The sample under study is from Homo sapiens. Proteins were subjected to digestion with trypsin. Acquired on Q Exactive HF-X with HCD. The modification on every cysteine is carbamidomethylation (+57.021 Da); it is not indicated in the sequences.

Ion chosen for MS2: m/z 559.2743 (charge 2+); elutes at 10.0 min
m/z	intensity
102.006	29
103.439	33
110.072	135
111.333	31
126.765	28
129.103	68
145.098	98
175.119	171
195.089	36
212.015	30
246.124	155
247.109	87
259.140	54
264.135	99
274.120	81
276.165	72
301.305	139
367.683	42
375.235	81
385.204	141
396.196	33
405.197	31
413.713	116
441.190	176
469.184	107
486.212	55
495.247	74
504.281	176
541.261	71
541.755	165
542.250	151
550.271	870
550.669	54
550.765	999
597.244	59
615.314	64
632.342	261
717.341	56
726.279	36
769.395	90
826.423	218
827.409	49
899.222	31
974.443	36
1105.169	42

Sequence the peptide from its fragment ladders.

Precursor m/z 559.2743, charge 2+, neutral mass 1116.534 Da.

y ladder (C-terminus first), start = water + proton (19.018):
y1 175.119: +156.101 = R
y2 276.165: +101.046 = T
y3 375.235: +99.070 = V
y4 504.281: +129.046 = E
y5 632.342: +128.061 = Q
y6 769.395: +137.053 = H
y7 826.423: +57.028 = G
Mass difference, last y ion to MH+: 291.12 = perhaps Q + Y (order unknown)

Putting the steps together: <gap 291.12>GHQEVTR. This is not a full sequence.

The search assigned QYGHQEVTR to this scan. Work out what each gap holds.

291.12: QY, 291.122 by calculation
The whole peptide comes to 1116.531 Da, against 1116.534 measured.

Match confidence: high, 99%
Ion assignments:
550.765,precursor-NH3²⁺
550.271,precursor-H2O²⁺
632.342,y5
826.423,y7
504.281,y4
175.119,y1
385.204,y6²⁺
110.072,imm. H
413.713,y7²⁺
469.184,b4-NH3
264.135,a2
769.395,y6
375.235,y3
274.120,b2-H2O
495.247,y8²⁺
276.165,y2
615.314,y5-NH3
597.244,b5-NH3
486.212,b4
259.140,y2-NH3
726.279,b6-NH3
195.089,internal GH
405.197,y7-NH3²⁺